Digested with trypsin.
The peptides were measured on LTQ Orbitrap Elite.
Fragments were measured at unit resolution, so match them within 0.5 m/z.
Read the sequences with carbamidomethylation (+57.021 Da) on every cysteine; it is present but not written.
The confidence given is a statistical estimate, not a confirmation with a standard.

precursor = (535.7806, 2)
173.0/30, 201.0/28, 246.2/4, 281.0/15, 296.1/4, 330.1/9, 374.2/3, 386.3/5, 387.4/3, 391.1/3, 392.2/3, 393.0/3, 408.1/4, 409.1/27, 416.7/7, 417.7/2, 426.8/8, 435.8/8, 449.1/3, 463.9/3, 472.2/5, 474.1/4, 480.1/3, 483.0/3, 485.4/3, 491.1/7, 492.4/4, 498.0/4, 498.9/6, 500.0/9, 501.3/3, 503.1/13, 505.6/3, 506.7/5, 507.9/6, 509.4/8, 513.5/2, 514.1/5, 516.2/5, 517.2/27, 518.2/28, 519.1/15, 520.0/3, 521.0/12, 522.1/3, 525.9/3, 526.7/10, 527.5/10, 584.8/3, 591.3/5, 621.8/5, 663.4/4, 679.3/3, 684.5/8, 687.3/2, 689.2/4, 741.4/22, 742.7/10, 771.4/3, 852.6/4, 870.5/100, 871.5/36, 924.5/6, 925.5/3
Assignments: 246.2 [y2], 374.2 [y3], 684.5 [y5], 741.4 [y6], 870.5 [y7], 201.0 [b2], 330.1 [b3], 924.5 [b8], 426.8 [y7-H2O^2], 516.2 [b5-H2O], 679.3 [b6-H2O], 173.0 [a2], 526.7 [p-H2O^2], 871.5 [y7+i], 925.5 [b8+i]
First choice: TVEGFYQVK
Est. probability: 99%
Modified residues: none | Error: +2.1 ppm | Share of listed intensity explained: 46% | Cleavages seen: 6 of 8 | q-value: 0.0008 | Measured neutral mass: 1069.547 Da